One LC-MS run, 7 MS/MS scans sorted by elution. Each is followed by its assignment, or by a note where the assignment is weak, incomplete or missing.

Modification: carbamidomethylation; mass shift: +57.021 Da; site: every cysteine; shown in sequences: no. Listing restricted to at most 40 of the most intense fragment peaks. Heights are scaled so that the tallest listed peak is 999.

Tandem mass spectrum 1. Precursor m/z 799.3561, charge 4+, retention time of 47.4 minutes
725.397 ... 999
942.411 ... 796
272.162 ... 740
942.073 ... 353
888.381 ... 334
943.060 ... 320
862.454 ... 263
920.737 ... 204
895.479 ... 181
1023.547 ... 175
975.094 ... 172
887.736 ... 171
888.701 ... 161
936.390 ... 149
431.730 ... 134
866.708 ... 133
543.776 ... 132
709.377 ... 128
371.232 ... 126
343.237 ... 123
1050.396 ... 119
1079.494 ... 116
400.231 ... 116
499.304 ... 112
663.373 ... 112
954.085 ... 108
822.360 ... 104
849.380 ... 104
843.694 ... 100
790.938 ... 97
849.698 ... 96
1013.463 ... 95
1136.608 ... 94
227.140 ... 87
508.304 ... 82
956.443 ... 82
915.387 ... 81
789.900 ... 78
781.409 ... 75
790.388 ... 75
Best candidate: TGLVYDQNMM(+15.99)NHCNLWDSHHPEVPQR
Reliability: 45%
Lower-ranked matches: TGLVYDQNM(+15.99)MNHCNLWDSHHPEVPQR, 45%
These differ only in where the modification sits.
Ions assigned (first sequence): 272.162: b3, 343.237: a4, 371.232: b4, 400.231: y3, 431.730: y7 2+, 499.304: y4, 543.776: y9 2+, 725.397: y6, 849.380: y20 3+, 862.454: y7, 942.073: y22 3+, 942.411: y22 3+ M+1, 956.443: y15 2+, 975.094: y23 3+, 1013.463: y16 2+

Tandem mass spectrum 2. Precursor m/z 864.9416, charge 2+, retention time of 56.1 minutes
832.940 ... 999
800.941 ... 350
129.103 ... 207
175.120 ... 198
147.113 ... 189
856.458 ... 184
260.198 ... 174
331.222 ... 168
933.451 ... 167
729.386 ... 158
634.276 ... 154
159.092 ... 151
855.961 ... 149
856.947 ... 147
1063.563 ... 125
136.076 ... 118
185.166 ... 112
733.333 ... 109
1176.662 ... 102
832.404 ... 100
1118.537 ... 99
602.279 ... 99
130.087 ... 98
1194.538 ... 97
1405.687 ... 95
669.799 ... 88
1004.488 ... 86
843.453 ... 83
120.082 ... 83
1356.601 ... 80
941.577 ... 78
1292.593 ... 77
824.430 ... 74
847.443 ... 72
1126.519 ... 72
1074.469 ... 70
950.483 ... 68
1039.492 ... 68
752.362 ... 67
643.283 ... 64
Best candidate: RM(+15.99)FEGEM(+15.99)ASLTAILK
Reliability: 90%
Backbone bonds with an ion: 4 of 14
Order not fixed by the main ion series: R1-T11
Ions assigned: 120.082: imm F, 129.103: y1-H2O, 130.087: y1-NH3, 147.113: y1, 260.198: y2, 634.276: b11-H2O 2+, 643.283: b11 2+, 669.799: b12-H2O 2+, 832.940: precursor-CH4SO 2+, 1292.593: b12-CH4SO, 1356.601: b12, 1405.687: b13-CH4SO

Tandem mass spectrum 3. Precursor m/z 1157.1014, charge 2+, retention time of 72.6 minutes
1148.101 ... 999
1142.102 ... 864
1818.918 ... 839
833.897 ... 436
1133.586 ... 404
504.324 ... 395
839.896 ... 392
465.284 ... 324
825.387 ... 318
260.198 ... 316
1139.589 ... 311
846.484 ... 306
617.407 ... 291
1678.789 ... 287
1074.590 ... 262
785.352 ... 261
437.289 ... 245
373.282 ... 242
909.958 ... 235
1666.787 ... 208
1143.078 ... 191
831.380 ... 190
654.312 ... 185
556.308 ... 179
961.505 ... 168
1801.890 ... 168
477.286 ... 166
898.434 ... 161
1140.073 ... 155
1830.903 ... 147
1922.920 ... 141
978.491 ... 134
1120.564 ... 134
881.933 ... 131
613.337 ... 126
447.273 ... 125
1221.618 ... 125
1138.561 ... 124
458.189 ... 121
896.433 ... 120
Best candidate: unknown

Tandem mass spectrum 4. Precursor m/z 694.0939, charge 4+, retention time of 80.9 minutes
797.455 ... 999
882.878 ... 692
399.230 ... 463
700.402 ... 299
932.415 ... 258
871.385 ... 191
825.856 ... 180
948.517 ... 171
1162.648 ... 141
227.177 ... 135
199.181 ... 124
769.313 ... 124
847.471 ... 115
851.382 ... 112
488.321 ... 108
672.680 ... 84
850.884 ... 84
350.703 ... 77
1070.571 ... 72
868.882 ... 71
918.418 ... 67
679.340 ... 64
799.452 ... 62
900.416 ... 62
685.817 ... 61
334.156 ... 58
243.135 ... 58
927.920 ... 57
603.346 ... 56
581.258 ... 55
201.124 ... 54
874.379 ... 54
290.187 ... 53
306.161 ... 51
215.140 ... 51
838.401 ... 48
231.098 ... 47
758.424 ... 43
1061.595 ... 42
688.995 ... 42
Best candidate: FWEGDFHRDM(+15.99)EALNVLPPDVLTR
Reliability: 90%
Backbone bonds with an ion: 9 of 22
Order not fixed by the main ion series: F1-W2, E3-A12, V20-R23
Ions assigned: 215.140: internal LT, 306.161: a2, 334.156: b2, 350.703: y6 2+, 399.230: y7 2+, 488.321: y4, 603.346: y5, 700.402: y6, 769.313: b12 2+, 797.455: y7, 825.856: b13 2+, 882.878: b14 2+, 932.415: b15 2+

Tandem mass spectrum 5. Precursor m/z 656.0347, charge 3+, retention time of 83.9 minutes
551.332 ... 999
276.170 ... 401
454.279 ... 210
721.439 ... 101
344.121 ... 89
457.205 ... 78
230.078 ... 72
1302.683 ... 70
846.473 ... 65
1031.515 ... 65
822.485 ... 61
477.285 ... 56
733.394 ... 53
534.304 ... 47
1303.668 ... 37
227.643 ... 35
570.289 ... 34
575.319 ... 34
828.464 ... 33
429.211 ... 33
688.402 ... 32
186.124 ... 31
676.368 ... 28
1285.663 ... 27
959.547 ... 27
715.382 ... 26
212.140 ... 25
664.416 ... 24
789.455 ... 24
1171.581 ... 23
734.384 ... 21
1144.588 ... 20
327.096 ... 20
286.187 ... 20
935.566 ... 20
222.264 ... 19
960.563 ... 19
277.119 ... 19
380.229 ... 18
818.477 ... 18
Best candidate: no peptide assigned

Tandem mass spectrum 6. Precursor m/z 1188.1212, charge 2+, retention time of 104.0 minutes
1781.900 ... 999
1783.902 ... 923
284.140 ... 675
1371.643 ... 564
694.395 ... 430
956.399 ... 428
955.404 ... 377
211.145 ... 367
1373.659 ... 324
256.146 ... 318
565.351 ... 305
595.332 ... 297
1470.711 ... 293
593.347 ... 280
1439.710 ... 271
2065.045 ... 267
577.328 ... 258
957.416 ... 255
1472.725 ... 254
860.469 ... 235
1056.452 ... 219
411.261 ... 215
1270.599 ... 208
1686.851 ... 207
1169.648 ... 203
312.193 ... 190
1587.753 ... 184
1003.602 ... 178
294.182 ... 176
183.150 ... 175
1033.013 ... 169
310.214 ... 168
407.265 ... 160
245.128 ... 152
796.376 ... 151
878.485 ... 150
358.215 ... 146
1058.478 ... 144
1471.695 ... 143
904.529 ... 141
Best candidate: none found

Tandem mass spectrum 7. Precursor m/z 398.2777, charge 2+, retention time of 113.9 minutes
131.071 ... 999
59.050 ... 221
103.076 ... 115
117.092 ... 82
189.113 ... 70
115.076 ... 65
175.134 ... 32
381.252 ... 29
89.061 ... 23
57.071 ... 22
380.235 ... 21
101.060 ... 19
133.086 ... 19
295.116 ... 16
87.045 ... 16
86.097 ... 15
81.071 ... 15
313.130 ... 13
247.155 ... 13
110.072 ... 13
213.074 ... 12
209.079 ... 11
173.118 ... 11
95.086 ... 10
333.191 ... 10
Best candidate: unidentified

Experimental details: Species sampled: Homo sapiens. The study asks how tyrosine phosphorylation of RIPK1 regulates TNF-induced cell death and inflammation. For the proteomics part, Flag-tagged human RIPK1 was overexpressed in HEK293T cells and immunoprecipitated to identify associated proteins, including candidate kinases, by LC-MS/MS of excised gel bands. Recorded for this sample: strain: HEK293T; material: cells; genotype: overexpression of Flag-tagged human RIPK1; treatment: anti-Flag pull-down of Flag-RIPK1; extract: anti-Flag immunoprecipitate, in-gel tryptic digest. The peptides come from proteins digested with trypsin. Spectra were recorded on Orbitrap Fusion using HCD fragmentation.